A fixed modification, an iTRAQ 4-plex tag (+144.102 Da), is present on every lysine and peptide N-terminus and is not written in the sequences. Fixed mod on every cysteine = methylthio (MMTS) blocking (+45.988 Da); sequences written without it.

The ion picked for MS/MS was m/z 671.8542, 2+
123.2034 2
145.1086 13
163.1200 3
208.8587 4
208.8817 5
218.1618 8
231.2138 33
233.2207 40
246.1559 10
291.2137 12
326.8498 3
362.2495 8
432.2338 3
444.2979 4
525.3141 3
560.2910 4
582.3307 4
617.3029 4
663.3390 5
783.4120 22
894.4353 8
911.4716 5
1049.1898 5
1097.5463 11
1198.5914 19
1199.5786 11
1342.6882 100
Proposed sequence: TWQGGSGYAK
ID confidence: 99%
PTMs: only the fixed ones; Monoisotopic mass: 1341.6921 Da; Precursor mass error: +1.3 ppm; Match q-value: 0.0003; Neutral mass: 1341.694 Da; Stretches of unproven order: G4-S6
Interpreted peaks:
145.11,cleaved tag
218.16,a1
246.16,b1
291.21,y1
362.25,y2
432.23,b2
525.31,y3
560.29,b3
582.33,y4
663.34,prec-NH3++
783.41,y7
894.44,y8-NH3
911.47,y8
1097.55,y9
1342.69,prec

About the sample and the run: Species in the dataset: Triticum aestivum and Triticum turgidum subsp. durum. Amylase/trypsin inhibitors (ATIs) were silenced in common wheat (Bobwhite, by RNAi) and durum wheat (Svevo, by CRISPR-Cas9 editing), and controls and silenced lines were compared by several LC-MS/MS quantitation approaches. In this iTRAQ dataset each durum or common wheat repetition combined the control cultivar (two channels) and one silenced line (two channels) in a 4-plex, fractionated into 12 high-pH fractions. Experimental condition: material: wholemeal flour (grain); extract: total extractable protein (50% 1-propanol, Tris-HCl, DTT), tryptic peptides; itraq mix: control cultivar (114, 116) and ATI-silenced line (115, 117). Protease for the digest: trypsin. Data were collected on Q Exactive HF.